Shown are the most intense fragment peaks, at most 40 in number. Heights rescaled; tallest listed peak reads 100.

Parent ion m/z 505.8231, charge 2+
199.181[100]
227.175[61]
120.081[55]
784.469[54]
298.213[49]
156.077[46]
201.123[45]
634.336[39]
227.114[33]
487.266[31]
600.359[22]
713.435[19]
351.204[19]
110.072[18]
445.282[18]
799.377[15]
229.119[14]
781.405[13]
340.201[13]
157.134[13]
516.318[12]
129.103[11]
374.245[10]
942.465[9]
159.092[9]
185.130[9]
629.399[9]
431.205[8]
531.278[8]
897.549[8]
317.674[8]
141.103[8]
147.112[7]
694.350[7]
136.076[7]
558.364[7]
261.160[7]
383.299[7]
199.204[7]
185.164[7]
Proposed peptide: LLALIFLAH, 99%
PTMs: none
Molecular formula: C51H83N11O10
Error: -0.8 ppm
Peak labels:
110.072: imm H
120.081: imm F
156.077: y1
157.134: internal LA-CO
185.130: internal LA
199.181: a2
227.114: y2
227.175: b2
261.160: internal IF
298.213: b3
340.201: y3
374.245: internal LIF
445.282: internal ALIF
487.266: y4
713.435: y6
784.469: y7
897.549: y8

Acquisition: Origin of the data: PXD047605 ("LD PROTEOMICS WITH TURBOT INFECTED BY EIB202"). The sample analysed here came from Scophthalmus maximus. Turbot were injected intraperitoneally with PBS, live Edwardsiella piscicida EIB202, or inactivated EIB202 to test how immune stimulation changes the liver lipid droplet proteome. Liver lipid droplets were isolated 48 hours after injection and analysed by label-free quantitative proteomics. Protein digestion was performed with trypsin. Acquisition details: instrument Q Exactive HF, fragmentation HCD.